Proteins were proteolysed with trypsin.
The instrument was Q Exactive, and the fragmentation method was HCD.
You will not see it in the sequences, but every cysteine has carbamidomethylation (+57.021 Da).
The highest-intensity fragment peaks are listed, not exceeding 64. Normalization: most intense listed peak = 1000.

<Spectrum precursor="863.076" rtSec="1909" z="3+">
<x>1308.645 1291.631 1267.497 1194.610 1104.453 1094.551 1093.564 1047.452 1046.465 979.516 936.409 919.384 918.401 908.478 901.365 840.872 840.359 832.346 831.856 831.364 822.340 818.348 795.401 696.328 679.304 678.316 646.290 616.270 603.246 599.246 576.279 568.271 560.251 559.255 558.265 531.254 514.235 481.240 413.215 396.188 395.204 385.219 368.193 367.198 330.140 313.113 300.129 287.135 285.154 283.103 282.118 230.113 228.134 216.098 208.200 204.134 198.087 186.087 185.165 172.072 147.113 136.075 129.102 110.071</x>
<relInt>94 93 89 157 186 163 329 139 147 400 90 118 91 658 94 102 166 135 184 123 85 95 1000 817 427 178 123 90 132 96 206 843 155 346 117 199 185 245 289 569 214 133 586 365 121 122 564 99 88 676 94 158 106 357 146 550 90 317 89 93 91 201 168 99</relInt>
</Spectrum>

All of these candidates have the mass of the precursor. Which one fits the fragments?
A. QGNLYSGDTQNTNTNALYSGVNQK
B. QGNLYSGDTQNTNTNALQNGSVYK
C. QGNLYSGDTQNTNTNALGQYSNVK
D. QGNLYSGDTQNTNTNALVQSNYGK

D, i.e. QGNLYSGDTQNTNTNALVQSNYGK.

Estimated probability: 0.99
Annotation: y1 at 147.113; y2 at 204.134; y3 at 367.198; y4 at 481.240; y5 at 568.271; y6 at 696.328; y7 at 795.401; y8 at 908.478; y9 at 979.516; y10 at 1093.564; y11 at 1194.610; y12 at 1308.645; b2 at 186.087; b3 at 300.129; b4 at 413.215; b5 at 576.279; b9 at 936.409; y1-H2O at 129.102; y6-H2O at 678.316; y6-NH3 at 679.304; y12-NH3 at 1291.631; b3-H2O at 282.118; b3-NH3 at 283.103; b4-H2O at 395.204; b4-NH3 at 396.188; b5-H2O at 558.265; b5-NH3 at 559.255; b6-NH3 at 646.290; b9-H2O at 918.401; b9-NH3 at 919.384; b10-H2O at 1046.465; b10-NH3 at 1047.452; a4 at 385.219; internal GN at 172.072; internal NT-H2O at 198.087; internal NT at 216.098; internal NL at 228.134; internal TQ at 230.113; internal GNL at 285.154; internal TNA at 287.135; internal NTN at 330.140; imm Y at 136.075